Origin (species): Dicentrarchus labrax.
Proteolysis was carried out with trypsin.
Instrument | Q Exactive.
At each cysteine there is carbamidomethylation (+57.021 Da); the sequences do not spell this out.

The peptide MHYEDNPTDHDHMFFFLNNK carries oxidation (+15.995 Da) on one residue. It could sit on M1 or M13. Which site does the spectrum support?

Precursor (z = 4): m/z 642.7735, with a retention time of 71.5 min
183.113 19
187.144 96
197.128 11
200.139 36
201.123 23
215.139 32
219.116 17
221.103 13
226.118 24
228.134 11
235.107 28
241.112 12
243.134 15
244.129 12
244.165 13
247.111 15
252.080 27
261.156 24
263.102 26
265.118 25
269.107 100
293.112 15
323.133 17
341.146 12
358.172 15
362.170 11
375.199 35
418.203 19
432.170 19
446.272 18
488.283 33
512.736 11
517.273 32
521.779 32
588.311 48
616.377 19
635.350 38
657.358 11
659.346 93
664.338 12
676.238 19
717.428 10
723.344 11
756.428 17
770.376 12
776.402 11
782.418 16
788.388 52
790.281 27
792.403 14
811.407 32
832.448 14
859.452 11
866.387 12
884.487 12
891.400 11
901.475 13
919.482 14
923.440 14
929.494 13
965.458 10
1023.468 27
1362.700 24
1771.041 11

It is on M13, making the peptide MHYEDNPTDHDHM[Oxidation]FFFLNNK. On the basis of b2 at 269.107, b3 at 432.170 and b6 at 790.281, the site that fits is M13, not M1.

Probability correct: 99%
Fragment assignments:
- y2, 261.156
- y3, 375.199
- y4, 488.283
- y5, 635.350
- y6, 782.418
- y7, 929.494
- b2, 269.107
- b3, 432.170
- b5, 676.238
- b6, 790.281
- y2-NH3, 244.129
- y3-NH3, 358.172
- a2, 241.112
Apparently also in the isolation window: TLEQHNWNIEAAVQDR (3+), giving b2 215.139, y3 418.203, y4 517.273, y5 588.311, y6 659.346, b6 723.344, y7 788.388, y8 901.475, b8 1023.468